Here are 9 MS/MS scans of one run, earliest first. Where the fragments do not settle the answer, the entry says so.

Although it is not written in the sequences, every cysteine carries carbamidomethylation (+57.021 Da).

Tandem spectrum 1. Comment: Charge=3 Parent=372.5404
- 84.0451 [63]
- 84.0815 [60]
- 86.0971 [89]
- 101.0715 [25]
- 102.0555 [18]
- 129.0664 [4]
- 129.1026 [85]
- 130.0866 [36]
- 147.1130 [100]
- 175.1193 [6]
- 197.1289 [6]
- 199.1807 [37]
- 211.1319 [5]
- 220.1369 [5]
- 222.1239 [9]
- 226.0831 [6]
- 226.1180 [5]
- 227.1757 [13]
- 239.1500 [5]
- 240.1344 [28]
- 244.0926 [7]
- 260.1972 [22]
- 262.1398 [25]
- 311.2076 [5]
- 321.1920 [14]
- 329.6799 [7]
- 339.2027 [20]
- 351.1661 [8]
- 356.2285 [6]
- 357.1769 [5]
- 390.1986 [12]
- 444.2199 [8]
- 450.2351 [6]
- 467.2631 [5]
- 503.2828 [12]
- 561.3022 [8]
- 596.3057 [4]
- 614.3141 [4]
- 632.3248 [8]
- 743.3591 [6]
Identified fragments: 84.0451 [immonium E-H2O], 84.0815 [immonium K-NH3], 86.0971 [immonium L/I], 101.0715 [a1], 102.0555 [immonium E], 129.1026 [y1-H2O], 130.0866 [y1-NH3], 147.1130 [y1], 239.1500 [b2-H2O], 240.1344 [b2-NH3], 244.0926 [internal QD], 262.1398 [y2], 339.2027 [b3-NH3], 356.2285 [b3], 357.1769 [internal VQE], 390.1986 [y3], 467.2631 [b4-NH3], 503.2828 [y4], 596.3057 [b5-NH3], 614.3141 [y5-H2O], 632.3248 [y5], 743.3591 [y6-NH3]
Ranked matches:
- QKVQELQDK - 0.99
Taxon: Bos taurus

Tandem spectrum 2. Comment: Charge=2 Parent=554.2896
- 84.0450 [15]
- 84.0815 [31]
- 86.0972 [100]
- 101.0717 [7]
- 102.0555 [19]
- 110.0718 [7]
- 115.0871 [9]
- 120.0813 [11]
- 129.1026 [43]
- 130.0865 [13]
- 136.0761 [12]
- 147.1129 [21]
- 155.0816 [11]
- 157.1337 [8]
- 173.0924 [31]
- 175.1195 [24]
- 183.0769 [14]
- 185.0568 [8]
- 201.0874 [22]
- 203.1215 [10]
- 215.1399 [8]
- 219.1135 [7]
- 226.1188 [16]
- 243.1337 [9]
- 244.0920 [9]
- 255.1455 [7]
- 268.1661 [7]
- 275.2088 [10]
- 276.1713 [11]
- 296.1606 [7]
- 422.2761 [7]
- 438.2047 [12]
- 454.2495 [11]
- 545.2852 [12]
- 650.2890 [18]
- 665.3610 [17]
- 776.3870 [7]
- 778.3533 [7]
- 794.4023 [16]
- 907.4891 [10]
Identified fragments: 84.0450 [immonium E-H2O], 84.0815 [immonium K-NH3], 86.0972 [immonium L/I], 102.0555 [a1], 120.0813 [immonium F], 129.1026 [y1-H2O], 130.0865 [y1-NH3], 147.1129 [y1], 173.0924 [a2], 183.0769 [b2-H2O], 201.0874 [b2], 215.1399 [internal LE-CO], 243.1337 [internal LE], 244.0920 [internal EN], 275.2088 [y2], 276.1713 [internal FK], 296.1606 [b3-H2O], 422.2761 [y3], 454.2495 [y7++], 545.2852 [precursor-H2O++], 665.3610 [y5], 776.3870 [y6-H2O], 794.4023 [y6], 907.4891 [y7]
Ranked matches:
- EALENEFKK - 0.99
Taxon: Mus musculus

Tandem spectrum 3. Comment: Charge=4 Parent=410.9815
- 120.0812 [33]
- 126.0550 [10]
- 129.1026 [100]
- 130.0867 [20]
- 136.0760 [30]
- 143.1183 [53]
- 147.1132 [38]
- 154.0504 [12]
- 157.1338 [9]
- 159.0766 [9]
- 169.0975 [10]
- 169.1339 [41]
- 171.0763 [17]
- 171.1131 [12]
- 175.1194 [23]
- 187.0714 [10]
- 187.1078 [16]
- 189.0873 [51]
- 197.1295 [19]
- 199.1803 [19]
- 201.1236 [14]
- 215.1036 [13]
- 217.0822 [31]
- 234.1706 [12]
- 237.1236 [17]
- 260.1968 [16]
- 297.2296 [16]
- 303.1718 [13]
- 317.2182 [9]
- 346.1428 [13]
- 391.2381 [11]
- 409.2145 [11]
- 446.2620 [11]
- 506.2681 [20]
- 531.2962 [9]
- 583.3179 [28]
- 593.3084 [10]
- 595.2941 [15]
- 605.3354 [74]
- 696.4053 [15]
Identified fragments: 129.1026 [y1-H2O], 130.0867 [y1-NH3], 136.0760 [immonium Y], 143.1183 [a2], 147.1132 [y1], 171.1131 [b2], 260.1968 [y2], 317.2182 [y3], 446.2620 [y4], 583.3179 [y5], 696.4053 [y6]
Ranked matches:
- AVKPVGETYIHEGLK - 0.99
Taxon: Mus musculus

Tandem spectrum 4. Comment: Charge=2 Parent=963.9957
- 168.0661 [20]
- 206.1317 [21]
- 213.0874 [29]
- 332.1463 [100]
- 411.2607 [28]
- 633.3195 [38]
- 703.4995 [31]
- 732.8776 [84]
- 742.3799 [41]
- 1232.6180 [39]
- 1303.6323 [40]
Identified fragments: 213.0874 [internal PD], 332.1463 [y3], 411.2607 [b4], 732.8776 [b13-H2O++]
Ranked matches:
- LSPLLLHHTMDHSIPDT - 0.60

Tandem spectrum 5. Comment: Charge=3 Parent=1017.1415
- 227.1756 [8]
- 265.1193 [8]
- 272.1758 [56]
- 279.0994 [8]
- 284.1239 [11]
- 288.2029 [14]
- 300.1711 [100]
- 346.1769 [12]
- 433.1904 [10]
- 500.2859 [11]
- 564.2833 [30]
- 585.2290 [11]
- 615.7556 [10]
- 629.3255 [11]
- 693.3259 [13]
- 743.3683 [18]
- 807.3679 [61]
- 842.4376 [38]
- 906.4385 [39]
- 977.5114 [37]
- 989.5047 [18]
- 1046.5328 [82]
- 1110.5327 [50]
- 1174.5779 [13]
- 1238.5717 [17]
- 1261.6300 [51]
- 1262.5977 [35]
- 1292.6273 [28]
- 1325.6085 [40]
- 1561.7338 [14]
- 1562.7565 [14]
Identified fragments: 265.1193 [internal YT], 272.1758 [a2], 279.0994 [internal DY], 284.1239 [internal APD], 288.2029 [y2], 300.1711 [b2], 500.2859 [y4-CH4SO], 564.2833 [b4], 585.2290 [internal PDAWD], 629.3255 [y5-CH4SO], 693.3259 [y5], 743.3683 [y6-CH4SO], 807.3679 [y6], 842.4376 [y7-CH4SO], 906.4385 [y7], 977.5114 [b8], 989.5047 [y8-CH4SO], 1046.5328 [y9-CH4SO], 1110.5327 [y9], 1325.6085 [y11], 1561.7338 [b13]
Ranked matches:
- LWYTVDKAPDAWDYSQGFVNEEM(+15.99)IR - 0.90
Taxon: Mus musculus

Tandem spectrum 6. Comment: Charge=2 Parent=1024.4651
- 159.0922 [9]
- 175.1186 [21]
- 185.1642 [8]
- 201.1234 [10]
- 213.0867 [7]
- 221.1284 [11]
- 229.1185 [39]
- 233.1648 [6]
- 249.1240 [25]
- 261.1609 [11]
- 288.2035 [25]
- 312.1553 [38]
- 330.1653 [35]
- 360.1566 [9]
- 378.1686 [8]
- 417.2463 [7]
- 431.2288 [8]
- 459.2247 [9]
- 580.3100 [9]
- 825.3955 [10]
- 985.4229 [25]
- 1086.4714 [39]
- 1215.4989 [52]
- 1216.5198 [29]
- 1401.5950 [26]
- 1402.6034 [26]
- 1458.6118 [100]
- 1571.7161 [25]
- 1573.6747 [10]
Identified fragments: 159.0922 [immonium W], 175.1186 [y1], 201.1234 [a2], 221.1284 [internal TF-CO], 229.1185 [b2], 233.1648 [internal FL-CO], 249.1240 [internal TF], 261.1609 [internal FL], 288.2035 [y2], 312.1553 [b3-H2O], 330.1653 [b3], 360.1566 [internal ETF-H2O], 378.1686 [internal ETF], 417.2463 [y3], 459.2247 [b4-H2O], 580.3100 [y4], 825.3955 [y6], 985.4229 [y7], 1086.4714 [y8], 1401.5950 [y10], 1402.6034 [y10 iso1], 1458.6118 [y11]
Ranked matches:
- VETFLGWETCNMYELR - 0.99
Taxon: Mus musculus

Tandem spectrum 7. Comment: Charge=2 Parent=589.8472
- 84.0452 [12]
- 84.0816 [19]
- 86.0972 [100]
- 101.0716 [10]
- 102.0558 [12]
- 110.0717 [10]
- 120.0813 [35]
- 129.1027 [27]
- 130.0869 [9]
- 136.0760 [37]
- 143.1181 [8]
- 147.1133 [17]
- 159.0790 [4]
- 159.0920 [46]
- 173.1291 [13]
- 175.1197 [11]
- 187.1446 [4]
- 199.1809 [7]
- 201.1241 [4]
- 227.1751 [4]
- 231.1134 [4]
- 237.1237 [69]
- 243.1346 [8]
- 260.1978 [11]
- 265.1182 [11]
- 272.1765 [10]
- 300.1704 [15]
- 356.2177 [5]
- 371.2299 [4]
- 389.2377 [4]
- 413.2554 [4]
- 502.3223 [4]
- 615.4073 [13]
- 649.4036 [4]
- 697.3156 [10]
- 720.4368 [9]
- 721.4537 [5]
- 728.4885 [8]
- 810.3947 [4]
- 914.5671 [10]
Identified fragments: 84.0452 [immonium E-H2O], 84.0816 [immonium K-NH3], 86.0972 [immonium L/I], 102.0558 [immonium E], 129.1027 [y1-H2O], 130.0869 [y1-NH3], 136.0760 [immonium Y], 147.1133 [y1], 159.0920 [immonium W], 199.1809 [internal II-CO], 227.1751 [internal II], 237.1237 [a2], 243.1346 [internal IE], 260.1978 [y2], 265.1182 [b2], 272.1765 [internal WI-CO], 300.1704 [internal WI], 356.2177 [internal IIE], 371.2299 [y3-H2O], 389.2377 [y3], 413.2554 [internal WII], 502.3223 [y4], 615.4073 [y5], 728.4885 [y6], 914.5671 [y7]
Ranked matches:
- TYWIIIELK - 0.99
Taxon: Mus musculus

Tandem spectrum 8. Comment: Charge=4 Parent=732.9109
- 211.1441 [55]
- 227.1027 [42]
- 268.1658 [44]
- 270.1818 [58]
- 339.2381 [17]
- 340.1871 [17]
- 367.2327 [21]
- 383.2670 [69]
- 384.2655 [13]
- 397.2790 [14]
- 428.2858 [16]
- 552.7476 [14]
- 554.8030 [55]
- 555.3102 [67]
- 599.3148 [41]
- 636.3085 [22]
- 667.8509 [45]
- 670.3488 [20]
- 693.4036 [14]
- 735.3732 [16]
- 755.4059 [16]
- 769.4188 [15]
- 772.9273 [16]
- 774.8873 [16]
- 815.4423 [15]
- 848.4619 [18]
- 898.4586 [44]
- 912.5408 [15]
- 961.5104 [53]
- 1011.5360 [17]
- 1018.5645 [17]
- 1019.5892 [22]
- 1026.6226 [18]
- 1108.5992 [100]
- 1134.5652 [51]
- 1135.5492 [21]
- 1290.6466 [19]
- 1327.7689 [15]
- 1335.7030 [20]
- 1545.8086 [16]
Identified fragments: 268.1658 [b3], 270.1818 [internal VGI], 339.2381 [a4], 340.1871 [internal LPE], 367.2327 [b4], 383.2670 [internal VGIL], 554.8030 [y10++], 599.3148 [y5], 667.8509 [y12++], 670.3488 [y6], 769.4188 [y7], 772.9273 [y14++], 898.4586 [y8], 1011.5360 [y9], 1108.5992 [y10]
Ranked matches:
- APVVGILVLDGHNVPLPEPLEVAHDLSK - 0.90
Taxon: Mus musculus

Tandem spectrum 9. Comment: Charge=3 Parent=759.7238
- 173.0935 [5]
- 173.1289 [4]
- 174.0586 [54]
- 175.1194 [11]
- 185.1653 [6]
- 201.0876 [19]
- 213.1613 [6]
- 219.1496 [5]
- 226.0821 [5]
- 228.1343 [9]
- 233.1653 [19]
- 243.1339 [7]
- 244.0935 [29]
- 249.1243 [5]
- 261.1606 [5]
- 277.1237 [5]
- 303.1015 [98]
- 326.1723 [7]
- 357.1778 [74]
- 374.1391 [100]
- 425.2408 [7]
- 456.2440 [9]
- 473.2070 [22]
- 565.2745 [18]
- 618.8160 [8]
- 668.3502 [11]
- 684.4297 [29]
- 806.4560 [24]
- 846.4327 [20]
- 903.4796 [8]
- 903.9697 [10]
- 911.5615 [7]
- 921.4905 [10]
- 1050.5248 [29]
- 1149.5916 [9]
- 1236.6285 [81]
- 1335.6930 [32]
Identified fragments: 173.0935 [internal EA-CO], 174.0586 [b1], 175.1194 [y1], 185.1653 [internal VL-CO], 201.0876 [internal EA], 213.1613 [internal VL], 226.0821 [internal NE-H2O], 228.1343 [internal LN], 243.1339 [internal EL], 244.0935 [internal NE], 303.1015 [b2], 357.1778 [internal LNE], 374.1391 [b3], 456.2440 [internal VLNE], 473.2070 [b4], 565.2745 [y4], 618.8160 [y10++], 668.3502 [y11++], 806.4560 [y6], 846.4327 [y14++], 1050.5248 [y8], 1149.5916 [y9], 1236.6285 [y10], 1335.6930 [y11]
Ranked matches:
- (+42.01)-MEAVLNELVSVEDLKNFER - 0.99
Taxon: Mus musculus

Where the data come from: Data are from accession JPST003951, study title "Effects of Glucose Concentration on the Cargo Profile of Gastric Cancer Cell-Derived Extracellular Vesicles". The biological material was derived from Mus musculus. The study asks how glucose availability shapes the cargo of extracellular vesicles released by gastric cancer cells. GAN-KP mouse gastric cancer cells were cultured in normal glucose, high glucose or long-term high glucose (a model of chronic diabetes), and EVs from the conditioned media were profiled by proteomics and transcriptomics. Recorded for this sample: strain: GAN-KP gastric cancer cells; material: extracellular vesicles from conditioned medium. The enzyme used for digestion was trypsin. Instrument: Q Exactive.